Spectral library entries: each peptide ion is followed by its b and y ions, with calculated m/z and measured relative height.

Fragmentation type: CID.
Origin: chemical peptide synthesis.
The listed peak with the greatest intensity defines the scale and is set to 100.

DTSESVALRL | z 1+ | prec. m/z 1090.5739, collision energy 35
571.39 2 y5
658.42 22 y6
690.29 2 b7
787.47 1 y7
803.38 1 b8
874.50 3 y8
959.48 17 b9
975.55 100 y9

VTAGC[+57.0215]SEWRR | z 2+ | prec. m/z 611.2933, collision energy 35
175.12 11 y1
201.12 11 b2
329.18 5 b4
331.22 3 y2
367.19 6 y5 2+
447.21 11 y6 2+
475.72 29 y7 2+
489.21 6 b5
511.24 61 y8 2+
517.30 100 y3
524.24 3 b9 2+
561.76 39 y9 2+
576.24 5 b6
646.34 5 y4
705.29 15 b7
733.37 11 y5
891.37 6 b8
893.40 3 y6
950.43 6 y7
1021.46 8 y8
1047.47 82 b9

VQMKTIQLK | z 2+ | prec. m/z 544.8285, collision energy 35
228.13 26 b2
251.17 8 y4 2+
260.20 12 y2
359.17 7 b3
388.26 4 y3
415.23 2 b7 2+
431.26 8 y7 2+
471.78 2 b8 2+
487.27 13 b4
495.29 15 y8 2+
501.34 11 y4
588.32 4 b5
602.39 38 y5
701.40 4 b6
730.48 32 y6
829.46 11 b7
861.52 100 y7
942.54 15 b8

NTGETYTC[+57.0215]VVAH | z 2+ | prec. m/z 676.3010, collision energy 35
216.10 16 b2
227.11 5 y2
273.12 3 b3
326.18 14 y3
402.16 31 b4
425.25 9 y4
475.72 4 y8 2+
503.21 15 b5
540.24 3 y9 2+
568.76 10 y10 2+
585.28 36 y5
619.28 44 y11 2+
666.27 15 b6
686.33 57 y6
767.32 7 b7
849.39 67 y7
927.35 5 b8
950.44 100 y8
1026.42 11 b9
1079.48 16 y9
1125.49 8 b10
1136.50 76 y10
1196.53 21 b11

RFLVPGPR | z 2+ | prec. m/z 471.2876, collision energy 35
175.12 15 y1
213.63 5 y4 2+
272.17 5 y2
304.18 2 b2
393.24 2 y7 2+
417.26 15 b3
426.25 60 y4
516.33 100 b4
525.31 12 y5
613.38 5 b5
638.40 27 y6
670.40 27 b6
767.46 18 b7
785.47 70 y7

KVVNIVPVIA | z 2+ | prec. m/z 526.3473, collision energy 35
203.14 6 y2
327.24 1 b3
375.75 1 b7 2+
399.26 20 y4
425.28 15 b8 2+
441.28 2 b4
481.82 100 b9 2+
498.33 15 y5
554.37 8 b5
653.43 22 b6
725.46 1 y7
849.56 28 b8
923.59 1 y9

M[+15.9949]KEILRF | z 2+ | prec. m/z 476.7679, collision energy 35
166.09 14 y1
274.68 2 y4 2+
276.14 26 b2
322.19 18 y2
339.20 6 y5 2+
394.23 77 b6 2+
403.25 47 y6 2+
405.18 24 b3
435.27 30 y3
518.26 9 b4
548.36 56 y4
631.35 8 b5
677.40 100 y5
787.45 6 b6
805.49 6 y6

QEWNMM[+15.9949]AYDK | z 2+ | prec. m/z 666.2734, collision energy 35
262.14 43 y2
425.20 43 y3
496.24 100 y4
537.72 100 y8 2+
643.28 100 y5
774.32 71 y6
888.36 71 y7
1074.44 71 y8

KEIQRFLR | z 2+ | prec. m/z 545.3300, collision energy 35
175.12 38 y1
288.20 15 y2
371.23 8 b3
416.76 100 y6 2+
435.27 15 y3
458.27 8 b7 2+
481.28 27 y7 2+
499.29 4 b4
655.39 8 b5
719.43 12 y5
802.46 8 b6
832.52 12 y6
915.54 35 b7
961.56 12 y7

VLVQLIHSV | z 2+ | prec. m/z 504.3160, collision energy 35
205.12 5 y2
213.16 48 b2
228.13 5 y4 2+
312.23 16 b3
342.18 46 y3
348.71 1 y6 2+
398.24 46 y7 2+
402.26 3 b7 2+
440.29 9 b4
445.78 7 b8 2+
454.78 4 y8 2+
455.26 43 y4
553.37 26 b5
568.35 31 y5
666.45 29 b6
696.40 51 y6
795.47 100 y7
803.51 11 b7
890.55 2 b8
908.56 5 y8

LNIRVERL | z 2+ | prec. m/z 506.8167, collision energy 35
228.13 2 b2
288.20 4 y2
393.25 7 y6 2+
417.25 1 y3
441.27 6 b7 2+
450.27 100 y7 2+
497.32 5 b4
516.31 2 y4
725.43 7 b6

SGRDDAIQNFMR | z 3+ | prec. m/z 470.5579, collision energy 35
175.12 10 y1
227.12 1 y3 2+
284.14 7 y4 2+
301.16 4 b3
306.16 20 y2
348.17 49 y5 2+
358.17 55 b7 2+
404.71 14 y6 2+
422.20 79 b8 2+
453.23 32 y3
479.22 4 b9 2+
531.22 4 b5
552.76 21 b10 2+
567.27 100 y4
602.25 58 b6
618.28 8 b11 2+
633.31 3 y10 2+
695.33 92 y5
715.34 48 b7
808.41 1 y6
843.40 6 b8